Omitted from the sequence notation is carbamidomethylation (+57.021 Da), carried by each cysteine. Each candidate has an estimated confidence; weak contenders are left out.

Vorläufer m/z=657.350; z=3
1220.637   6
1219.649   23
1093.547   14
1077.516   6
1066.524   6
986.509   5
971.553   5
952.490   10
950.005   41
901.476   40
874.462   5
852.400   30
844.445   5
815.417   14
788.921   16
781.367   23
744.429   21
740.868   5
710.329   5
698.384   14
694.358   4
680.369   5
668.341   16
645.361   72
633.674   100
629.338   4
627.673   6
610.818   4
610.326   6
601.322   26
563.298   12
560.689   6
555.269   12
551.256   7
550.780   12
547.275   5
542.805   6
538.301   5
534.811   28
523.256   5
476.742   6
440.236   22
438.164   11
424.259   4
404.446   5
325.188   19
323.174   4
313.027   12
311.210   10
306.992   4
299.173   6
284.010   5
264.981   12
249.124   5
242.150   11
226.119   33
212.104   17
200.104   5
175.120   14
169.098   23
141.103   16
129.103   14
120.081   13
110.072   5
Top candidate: APPQSAAKPGLHFIDQHR, confident
Mods: none
Monoisotopic mass: 1969.0282 Da
Matched intensity: 45%
From protein: Apoptosis-associated speck-like protein containing a CARD (PYCARD, Q9ULZ3)
Location: 102-119
Neutral mass: 1969.028 Da
Residues whose order the peaks leave open: P3-Q4, S5-K8, P9-L11, Q16-H17
Fragment matches: 633.67 (y17^3+); 950.01 (y17^2+); 901.48 (y16^2+); 601.32 (y10-H2O^2+); 1219.65 (y10); 169.10 (b2); 440.24 (y3); 788.92 (y14^2+); 141.10 (a2); 668.34 (y5); 175.12 (y1); 815.42 (y6); 120.08 (imm. F); 555.27 (y4); 952.49 (y7); 476.74 (y7^2+); 610.33 (y10^2+); 110.07 (imm. H); 844.45 (y15-NH3^2+); 323.17 (internal-PPQ)

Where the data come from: Sample species: Homo sapiens. Precursor fragmentation: HCD.